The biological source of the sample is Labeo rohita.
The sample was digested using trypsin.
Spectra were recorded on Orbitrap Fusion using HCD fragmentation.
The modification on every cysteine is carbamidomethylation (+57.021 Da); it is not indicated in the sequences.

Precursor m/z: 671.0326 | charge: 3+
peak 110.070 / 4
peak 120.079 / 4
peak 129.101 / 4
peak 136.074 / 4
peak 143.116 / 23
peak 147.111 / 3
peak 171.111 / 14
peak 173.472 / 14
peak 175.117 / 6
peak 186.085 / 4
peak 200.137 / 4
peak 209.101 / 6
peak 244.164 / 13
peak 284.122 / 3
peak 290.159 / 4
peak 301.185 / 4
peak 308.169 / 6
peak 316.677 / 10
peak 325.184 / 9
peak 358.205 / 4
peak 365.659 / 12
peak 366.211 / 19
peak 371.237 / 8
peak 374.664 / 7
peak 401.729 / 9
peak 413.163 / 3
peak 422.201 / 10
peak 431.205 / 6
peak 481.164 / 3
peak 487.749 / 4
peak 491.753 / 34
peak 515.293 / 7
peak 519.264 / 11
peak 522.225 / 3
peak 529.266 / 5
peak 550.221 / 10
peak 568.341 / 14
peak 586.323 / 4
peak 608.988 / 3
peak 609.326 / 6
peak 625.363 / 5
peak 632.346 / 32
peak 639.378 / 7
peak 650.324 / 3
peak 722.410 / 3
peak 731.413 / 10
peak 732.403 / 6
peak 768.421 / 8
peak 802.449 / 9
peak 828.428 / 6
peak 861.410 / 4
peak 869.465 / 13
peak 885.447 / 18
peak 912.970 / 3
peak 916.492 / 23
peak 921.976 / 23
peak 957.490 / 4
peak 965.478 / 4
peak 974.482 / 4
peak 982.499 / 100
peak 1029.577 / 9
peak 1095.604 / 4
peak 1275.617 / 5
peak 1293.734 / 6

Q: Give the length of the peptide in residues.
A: Number of residues: 20.

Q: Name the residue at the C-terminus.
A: Arginine, R.

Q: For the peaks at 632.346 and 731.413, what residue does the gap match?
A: It works out to 99.067, which fits valine (V) (residue mass 99.068).

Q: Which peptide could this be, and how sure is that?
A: HAVPNLVANLPGGGQSQPVR [99%]

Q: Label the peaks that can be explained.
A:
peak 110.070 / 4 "imm. H"
peak 120.079 / 4 "unknown"
peak 129.101 / 4 "unknown"
peak 136.074 / 4 "unknown"
peak 143.116 / 23 "internal-AV-CO"
peak 147.111 / 3 "unknown"
peak 171.111 / 14 "internal-AV"
peak 173.472 / 14 "unknown"
peak 175.117 / 6 "y1+"
peak 186.085 / 4 "internal-AN"
peak 200.137 / 4 "unknown"
peak 209.101 / 6 "b2+"
peak 244.164 / 13 "unknown"
peak 284.122 / 3 "unknown"
peak 290.159 / 4 "b3-H2O+"
peak 301.185 / 4 "unknown"
peak 308.169 / 6 "b3+"
peak 316.677 / 10 "b6++"
peak 325.184 / 9 "internal-PNL"
peak 358.205 / 4 "unknown"
peak 365.659 / 12 "unknown"
peak 366.211 / 19 "b7++"
peak 371.237 / 8 "y3+"
peak 374.664 / 7 "unknown"
peak 401.729 / 9 "b8++"
peak 413.163 / 3 "unknown"
peak 422.201 / 10 "unknown"
peak 431.205 / 6 "unknown"
peak 481.164 / 3 "unknown"
peak 487.749 / 4 "unknown"
peak 491.753 / 34 "y10++"
peak 515.293 / 7 "b10++"
peak 519.264 / 11 "b5+"
peak 522.225 / 3 "unknown"
peak 529.266 / 5 "unknown"
peak 550.221 / 10 "unknown"
peak 568.341 / 14 "unknown"
peak 586.323 / 4 "y5+"
peak 608.988 / 3 "unknown"
peak 609.326 / 6 "unknown"
peak 625.363 / 5 "unknown"
peak 632.346 / 32 "b6+"
peak 639.378 / 7 "unknown"
peak 650.324 / 3 "unknown"
peak 722.410 / 3 "unknown"
peak 731.413 / 10 "b7+"
peak 732.403 / 6 "unknown"
peak 768.421 / 8 "unknown"
peak 802.449 / 9 "b8+"
peak 828.428 / 6 "y8+"
peak 861.410 / 4 "unknown"
peak 869.465 / 13 "unknown"
peak 885.447 / 18 "y9+"
peak 912.970 / 3 "unknown"
peak 916.492 / 23 "b9+"
peak 921.976 / 23 "unknown"
peak 957.490 / 4 "unknown"
peak 965.478 / 4 "y10-NH3+"
peak 974.482 / 4 "unknown"
peak 982.499 / 100 "y10+"
peak 1029.577 / 9 "b10+"
peak 1095.604 / 4 "unknown"
peak 1275.617 / 5 "unknown"
peak 1293.734 / 6 "unknown"

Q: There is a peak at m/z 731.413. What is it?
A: That's b7+ at m/z 731.413, in other words the first 7 residues (HAVPNLV), charge 1+.

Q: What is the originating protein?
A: Catenin delta-1-like isoform X1 (ROHU_025344, A0A498MKM0), residues 728 to 747; number of other genes with the same peptide: 1.